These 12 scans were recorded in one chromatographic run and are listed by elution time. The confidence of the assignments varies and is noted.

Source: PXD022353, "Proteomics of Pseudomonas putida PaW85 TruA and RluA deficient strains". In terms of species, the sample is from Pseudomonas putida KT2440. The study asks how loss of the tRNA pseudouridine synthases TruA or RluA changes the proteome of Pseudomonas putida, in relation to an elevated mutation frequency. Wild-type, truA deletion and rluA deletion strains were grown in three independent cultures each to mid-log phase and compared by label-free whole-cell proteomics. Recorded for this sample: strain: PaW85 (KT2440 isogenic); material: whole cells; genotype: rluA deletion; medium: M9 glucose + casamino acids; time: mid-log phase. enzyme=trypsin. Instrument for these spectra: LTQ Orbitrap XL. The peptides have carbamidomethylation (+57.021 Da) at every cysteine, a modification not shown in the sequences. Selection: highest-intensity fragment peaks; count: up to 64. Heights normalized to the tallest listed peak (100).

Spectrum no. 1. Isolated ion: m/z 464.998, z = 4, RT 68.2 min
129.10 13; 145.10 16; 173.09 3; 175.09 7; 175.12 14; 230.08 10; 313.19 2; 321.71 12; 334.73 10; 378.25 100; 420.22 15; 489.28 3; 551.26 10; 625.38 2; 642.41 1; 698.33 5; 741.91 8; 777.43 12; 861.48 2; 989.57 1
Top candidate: TAMAGEGHIKTGTLNTVR, 0.90
Share of listed intensity explained: 24%
Cleavages seen: 7 of 17
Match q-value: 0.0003
From protein: D-alanyl-D-alanine carboxypeptidase (dacB, Q88L37)
Species: Pseudomonas putida
Ion assignments:
- 175.12: y(1)
- 489.28: y(4)
- 861.48: y(8)
- 989.57: y(9)
- 741.91: y(14)^2+
- 777.43: y(15)^2+
- 173.09: b(2)
- 145.10: a(2)

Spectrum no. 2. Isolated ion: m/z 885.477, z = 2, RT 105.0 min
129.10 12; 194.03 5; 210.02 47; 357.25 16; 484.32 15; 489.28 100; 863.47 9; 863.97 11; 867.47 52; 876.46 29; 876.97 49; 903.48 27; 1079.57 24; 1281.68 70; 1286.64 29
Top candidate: LTLRPGNDTVVDVQSR, 0.60
Ion assignments:
- 489.28: y(4)
- 903.48: y(8)
- 1286.64: y(12)
- 484.32: b(4)
- 867.47: b(8)
- 1281.68: b(12)
- 876.46: precursor-H2O^2+
- 876.97: precursor-NH3^2+

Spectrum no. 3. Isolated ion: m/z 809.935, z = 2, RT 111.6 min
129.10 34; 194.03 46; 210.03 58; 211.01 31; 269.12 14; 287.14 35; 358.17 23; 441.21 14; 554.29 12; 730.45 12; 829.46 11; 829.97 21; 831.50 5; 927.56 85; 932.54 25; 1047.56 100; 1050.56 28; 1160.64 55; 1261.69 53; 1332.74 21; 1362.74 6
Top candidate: ASQATIDTTATQAVLK, 0.90
Share of listed intensity explained: 58%
Cleavages seen: 7 of 15
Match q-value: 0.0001
From protein: Flagellar hook-associated protein 1 (flgK, Q88ES2)
Species: Pseudomonas putida
Ion assignments:
- 730.45: y(7)
- 831.50: y(8)
- 932.54: y(9)
- 1047.56: y(10)
- 1160.64: y(11)
- 1261.69: y(12)
- 1332.74: y(13)
- 287.14: b(3)
- 358.17: b(4)
- 129.10: y(1)-H2O
- 269.12: b(3)-H2O
- 441.21: b(5)-H2O
- 554.29: b(6)-H2O

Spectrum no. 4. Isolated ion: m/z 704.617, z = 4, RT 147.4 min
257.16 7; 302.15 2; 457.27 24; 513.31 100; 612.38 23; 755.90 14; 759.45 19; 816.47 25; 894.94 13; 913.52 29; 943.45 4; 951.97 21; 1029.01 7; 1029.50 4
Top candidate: KRAELLNAQSGINDYDNPGFVPLQR, 0.90
Share of listed intensity explained: 99%
Cleavages seen: 7 of 24
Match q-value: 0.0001
From protein: Carbohydrate-selective porin (oprB-I, Q88P34)
Species: Pseudomonas putida
Ion assignments:
- 513.31: y(4)
- 257.16: y(4)^2+
- 612.38: y(5)
- 759.45: y(6)
- 816.47: y(7)
- 913.52: y(8)
- 457.27: y(8)^2+
- 755.90: b(14)^2+
- 894.94: b(16)^2+
- 951.97: b(17)^2+
- 1029.01: b(19)^2+
- 943.45: b(17)-NH3^2+
- 302.15: int. PGF

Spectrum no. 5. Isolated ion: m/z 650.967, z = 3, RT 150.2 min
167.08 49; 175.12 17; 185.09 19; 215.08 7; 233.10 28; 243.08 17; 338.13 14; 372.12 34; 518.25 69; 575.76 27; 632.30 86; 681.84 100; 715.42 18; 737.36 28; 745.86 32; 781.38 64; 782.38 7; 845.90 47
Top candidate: EMEAQVLDSMDLERER, 0.99
Share of listed intensity explained: 83%
Cleavages seen: 8 of 15
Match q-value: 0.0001
From protein: Elongation factor 4 (lepA, Q88MY7)
Species: Pseudomonas putida
Ion assignments:
- 175.12: y(1)
- 518.25: y(8)^2+
- 575.76: y(9)^2+
- 632.30: y(10)^2+
- 681.84: y(11)^2+
- 745.86: y(12)^2+
- 781.38: y(13)^2+
- 845.90: y(14)^2+
- 737.36: y(12)-NH3^2+
- 243.08: b(2)-H2O
- 372.12: b(3)-H2O
- 233.10: a(2)

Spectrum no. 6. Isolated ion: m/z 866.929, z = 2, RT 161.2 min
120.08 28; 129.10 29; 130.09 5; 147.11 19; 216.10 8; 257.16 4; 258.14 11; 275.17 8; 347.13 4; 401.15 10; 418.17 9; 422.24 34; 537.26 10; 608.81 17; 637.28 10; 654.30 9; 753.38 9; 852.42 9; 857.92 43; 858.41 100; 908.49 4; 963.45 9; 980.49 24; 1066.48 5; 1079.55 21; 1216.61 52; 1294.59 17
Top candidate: QSMAVHVQAMLDFQK, 0.99
Share of listed intensity explained: 99%
Cleavages seen: 11 of 14
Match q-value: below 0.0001
From protein: Urocanate hydratase (hutU, Q88CZ6)
Species: Pseudomonas putida
Ion assignments:
- 147.11: y(1)
- 275.17: y(2)
- 422.24: y(3)
- 537.26: y(4)
- 852.42: y(7)
- 980.49: y(8)
- 1079.55: y(9)
- 1216.61: y(10)
- 608.81: y(10)^2+
- 216.10: b(2)
- 347.13: b(3)
- 418.17: b(4)
- 654.30: b(6)
- 753.38: b(7)
- 129.10: y(1)-H2O
- 130.09: y(1)-NH3
- 257.16: y(2)-H2O
- 258.14: y(2)-NH3
- 963.45: y(8)-NH3
- 401.15: b(4)-NH3
- 637.28: b(6)-NH3
- 1066.48: b(10)-NH3
- 1294.59: b(12)-NH3
- 857.92: precursor-H2O^2+
- 858.41: precursor-NH3^2+
- 120.08: immonium F

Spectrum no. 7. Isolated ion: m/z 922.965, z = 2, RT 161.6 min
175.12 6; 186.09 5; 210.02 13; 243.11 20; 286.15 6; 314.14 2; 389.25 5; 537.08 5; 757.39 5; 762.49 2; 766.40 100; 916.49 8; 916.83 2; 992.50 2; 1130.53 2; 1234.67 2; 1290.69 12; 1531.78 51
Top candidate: GQGAPGSGGGANGDLFLTIR, 0.90
Share of listed intensity explained: 86%
Cleavages seen: 7 of 19
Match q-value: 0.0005
From protein: Curved DNA-binding protein (cbpA, Q88DH7)
Species: Pseudomonas putida
Ion assignments:
- 175.12: y(1)
- 389.25: y(3)
- 762.49: y(6)
- 1290.69: y(13)
- 1531.78: y(16)
- 766.40: y(16)^2+
- 186.09: b(2)
- 243.11: b(3)
- 314.14: b(4)
- 757.39: y(16)-H2O^2+
- 286.15: a(4)

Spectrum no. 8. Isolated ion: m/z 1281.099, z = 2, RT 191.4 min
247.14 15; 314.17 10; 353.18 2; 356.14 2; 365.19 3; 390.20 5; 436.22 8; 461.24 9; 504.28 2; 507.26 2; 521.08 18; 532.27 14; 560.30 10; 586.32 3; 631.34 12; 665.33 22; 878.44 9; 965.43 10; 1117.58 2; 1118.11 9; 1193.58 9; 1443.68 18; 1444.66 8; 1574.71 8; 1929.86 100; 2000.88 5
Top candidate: VFLEAAPEEMYSTDVNVSAAAMSK selected as M+1, 0.90
Share of listed intensity explained: 81%
Cleavages seen: 11 of 23
Ion assignments:
- 365.19: y(3)
- 436.22: y(4)
- 507.26: y(5)
- 665.33: y(7)
- 878.44: y(9)
- 1193.58: y(12)
- 1443.68: y(14)
- 1574.71: y(15)
- 1929.86: y(18)
- 965.43: y(18)^2+
- 2000.88: y(19)
- 247.14: b(2)
- 560.30: b(5)
- 631.34: b(6)
- 314.17: int. LEA
- 356.14: int. PEE
- 390.20: int. FLE
- 461.24: int. FLEA

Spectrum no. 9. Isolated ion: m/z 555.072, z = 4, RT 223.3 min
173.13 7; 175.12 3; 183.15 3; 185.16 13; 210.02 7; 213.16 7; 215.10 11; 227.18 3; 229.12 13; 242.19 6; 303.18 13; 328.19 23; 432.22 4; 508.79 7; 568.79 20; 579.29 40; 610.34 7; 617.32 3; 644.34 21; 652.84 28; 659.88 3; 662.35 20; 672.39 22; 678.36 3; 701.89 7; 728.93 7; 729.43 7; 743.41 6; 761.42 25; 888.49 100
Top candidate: KVFDATVLDVLKPIVFEQR, 0.99
Share of listed intensity explained: 80%
Cleavages seen: 10 of 18
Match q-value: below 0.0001
From protein: Fatty acid oxidation complex subunit alpha (fadB, Q88L02)
Species: Pseudomonas putida
Ion assignments:
- 175.12: y(1)
- 303.18: y(2)
- 432.22: y(3)
- 579.29: y(4)
- 678.36: y(5)
- 888.49: y(7)
- 508.79: y(8)^2+
- 672.39: y(11)^2+
- 728.93: y(12)^2+
- 662.35: b(6)
- 761.42: b(7)
- 644.34: b(6)-H2O
- 743.41: b(7)-H2O
- 185.16: int. VL-CO
- 213.16: int. VL
- 215.10: int. DV
- 229.12: int. LD
- 242.19: int. LK
- 328.19: int. VLD
- 729.43: y(12)^2+ isotope

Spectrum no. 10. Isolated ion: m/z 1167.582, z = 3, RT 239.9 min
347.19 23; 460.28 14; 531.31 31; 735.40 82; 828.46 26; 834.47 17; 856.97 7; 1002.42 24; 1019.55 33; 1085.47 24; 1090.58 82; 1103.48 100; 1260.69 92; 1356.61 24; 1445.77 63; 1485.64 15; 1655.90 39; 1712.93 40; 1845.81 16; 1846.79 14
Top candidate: TPGHPEYGYTPGVETTTGPLGQGIANAVGFALAEK, 0.90
Share of listed intensity explained: 98%
Cleavages seen: 15 of 34
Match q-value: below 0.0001
From protein: Transketolase (tktA, Q88D62)
Species: Pseudomonas putida
Ion assignments:
- 347.19: y(3)
- 460.28: y(4)
- 531.31: y(5)
- 735.40: y(7)
- 834.47: y(8)
- 1019.55: y(10)
- 1090.58: y(11)
- 1260.69: y(13)
- 1445.77: y(15)
- 1655.90: y(17)
- 828.46: y(17)^2+
- 1712.93: y(18)
- 856.97: y(18)^2+
- 1002.42: b(9)
- 1103.48: b(10)
- 1356.61: b(13)
- 1485.64: b(14)
- 1845.81: b(18)
- 1085.47: b(10)-H2O

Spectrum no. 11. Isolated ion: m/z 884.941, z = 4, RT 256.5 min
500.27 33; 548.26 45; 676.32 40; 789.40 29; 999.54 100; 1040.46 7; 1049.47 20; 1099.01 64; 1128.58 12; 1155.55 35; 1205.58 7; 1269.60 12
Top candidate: NMFQAMEQTLAEHHASISAVIVEPLIQGAGGMR, 0.90
Share of listed intensity explained: 98%
Cleavages seen: 8 of 32
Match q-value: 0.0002
From protein: Adenosylmethionine-8-amino-7-oxononanoate aminotransferase (bioA, Q88D44)
Species: Pseudomonas putida
Ion assignments:
- 548.26: y(6)
- 676.32: y(7)
- 789.40: y(8)
- 999.54: y(10)
- 500.27: y(10)^2+
- 1128.58: y(11)
- 1049.47: b(19)^2+
- 1099.01: b(20)^2+
- 1155.55: b(21)^2+
- 1269.60: b(23)^2+
- 1040.46: b(19)-H2O^2+

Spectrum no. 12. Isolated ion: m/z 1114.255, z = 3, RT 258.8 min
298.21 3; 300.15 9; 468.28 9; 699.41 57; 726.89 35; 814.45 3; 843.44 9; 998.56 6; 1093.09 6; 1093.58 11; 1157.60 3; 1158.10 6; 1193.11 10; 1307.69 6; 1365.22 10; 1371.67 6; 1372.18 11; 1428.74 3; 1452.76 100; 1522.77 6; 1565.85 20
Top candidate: LAISTLEDLAEGSFQTVIPEIDAIDPAKVER, 0.90
Share of listed intensity explained: 93%
Cleavages seen: 11 of 30
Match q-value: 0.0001
From protein: 2-oxoglutarate dehydrogenase E1 component (sucA, Q88FA9)
Species: Pseudomonas putida
Ion assignments:
- 699.41: y(6)
- 814.45: y(7)
- 998.56: y(9)
- 1452.76: y(13)
- 726.89: y(13)^2+
- 1565.85: y(14)
- 1093.09: y(20)^2+
- 1157.60: y(21)^2+
- 1193.11: y(22)^2+
- 1371.67: y(25)^2+
- 298.21: b(3)
- 843.44: b(8)
- 468.28: b(5)-H2O
- 300.15: int. DLA
- 1093.58: y(20)^2+ isotope
- 1158.10: y(21)^2+ isotope
- 1372.18: y(25)^2+ isotope